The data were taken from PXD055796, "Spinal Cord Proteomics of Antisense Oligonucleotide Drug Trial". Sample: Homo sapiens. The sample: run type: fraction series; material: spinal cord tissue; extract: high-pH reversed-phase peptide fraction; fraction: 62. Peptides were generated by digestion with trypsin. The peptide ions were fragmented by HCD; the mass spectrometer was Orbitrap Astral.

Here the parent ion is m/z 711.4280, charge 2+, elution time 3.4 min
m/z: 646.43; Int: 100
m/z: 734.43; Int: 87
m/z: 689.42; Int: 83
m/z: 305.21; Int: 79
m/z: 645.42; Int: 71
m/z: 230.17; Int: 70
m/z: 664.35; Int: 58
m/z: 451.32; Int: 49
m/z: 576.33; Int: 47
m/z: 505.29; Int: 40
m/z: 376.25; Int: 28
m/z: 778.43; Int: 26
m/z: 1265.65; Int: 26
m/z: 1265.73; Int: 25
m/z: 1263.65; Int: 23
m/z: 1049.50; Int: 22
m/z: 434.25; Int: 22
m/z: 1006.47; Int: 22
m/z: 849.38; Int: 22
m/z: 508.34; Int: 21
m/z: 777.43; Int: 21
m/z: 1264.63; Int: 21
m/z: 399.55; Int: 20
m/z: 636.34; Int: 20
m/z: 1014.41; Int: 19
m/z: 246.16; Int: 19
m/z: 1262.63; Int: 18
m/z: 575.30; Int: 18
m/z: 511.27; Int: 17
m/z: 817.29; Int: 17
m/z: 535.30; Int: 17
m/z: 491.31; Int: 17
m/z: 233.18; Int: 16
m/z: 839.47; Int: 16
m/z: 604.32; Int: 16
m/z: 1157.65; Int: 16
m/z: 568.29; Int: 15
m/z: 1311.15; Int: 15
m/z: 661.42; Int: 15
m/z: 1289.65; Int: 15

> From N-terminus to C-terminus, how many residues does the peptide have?
Residue count: 7.

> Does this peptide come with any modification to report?
Yes, list a TMTpro tag on the N-terminus and a TMTpro tag on K7.

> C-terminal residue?
K, lysine.

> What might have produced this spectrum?
(tmtpro)-ETEIPPK(tmtpro)
ID confidence: 95%

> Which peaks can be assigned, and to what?
451.32 [y1 +K(tmtpro)], 645.42 [y3 +PP], 434.25 [b1 +(tmtpro)-E], 535.30 [b2 +T], 664.35 [b3 +E], 777.43 [b4 +I], 305.21 [tag ion]

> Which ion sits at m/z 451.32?
Peak m/z 451.32 -> y1: the last residue (K), charge 1+.